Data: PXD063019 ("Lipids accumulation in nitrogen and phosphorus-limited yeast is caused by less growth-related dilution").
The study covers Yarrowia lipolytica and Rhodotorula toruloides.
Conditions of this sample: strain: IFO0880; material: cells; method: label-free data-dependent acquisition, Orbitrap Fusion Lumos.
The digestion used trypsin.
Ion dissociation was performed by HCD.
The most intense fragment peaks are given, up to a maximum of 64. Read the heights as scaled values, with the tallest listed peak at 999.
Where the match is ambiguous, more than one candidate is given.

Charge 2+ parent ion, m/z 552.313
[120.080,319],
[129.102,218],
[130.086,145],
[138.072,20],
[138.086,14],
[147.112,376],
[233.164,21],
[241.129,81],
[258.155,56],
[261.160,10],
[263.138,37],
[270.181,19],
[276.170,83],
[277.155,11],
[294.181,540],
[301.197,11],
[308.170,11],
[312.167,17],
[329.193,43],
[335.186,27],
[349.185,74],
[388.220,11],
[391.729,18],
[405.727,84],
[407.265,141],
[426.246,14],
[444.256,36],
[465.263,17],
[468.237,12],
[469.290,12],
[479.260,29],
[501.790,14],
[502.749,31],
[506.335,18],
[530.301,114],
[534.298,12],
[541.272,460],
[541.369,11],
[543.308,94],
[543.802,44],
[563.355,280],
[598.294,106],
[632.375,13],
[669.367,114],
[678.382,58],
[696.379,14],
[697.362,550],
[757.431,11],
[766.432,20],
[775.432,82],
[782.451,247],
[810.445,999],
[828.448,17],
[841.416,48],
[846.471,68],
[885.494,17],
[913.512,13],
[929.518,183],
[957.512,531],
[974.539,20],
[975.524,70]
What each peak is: 147.112 (y1), 294.181 (y2), 407.265 (y3), 506.335 (y4), 563.355 (y5), 678.382 (y6), 775.432 (y7), 388.220 (y7++), 846.471 (y8), 501.790 (y9++), 258.155 (b2), 329.193 (b3), 426.246 (b4), 541.272 (b5), 598.294 (b6), 697.362 (b7), 349.185 (b7++), 810.445 (b8), 405.727 (b8++), 957.512 (b9), 479.260 (b9++), 129.102 (y1-H2O), 130.086 (y1-NH3), 276.170 (y2-H2O), 277.155 (y2-NH3), 241.129 (b2-NH3), 312.167 (b3-NH3), 301.197 (a3), 669.367 (a7), 782.451 (a8), 929.518 (a9), 543.308 (precursor-H2O++), 543.802 (precursor-NH3++), 233.164 (internal LF-CO), 261.160 (internal LF), 270.181 (internal GVL), 120.080 (immonium F)
Putative peptide: TRAPN(deam)GVLFK
Confidence: 99%
Modified residues: deamidation on N5
Elemental formula: C50H82N14O14
Monoisotopic mass: 1102.6135 Da
Matched intensity: 91%
Cleavages seen: 9 of 9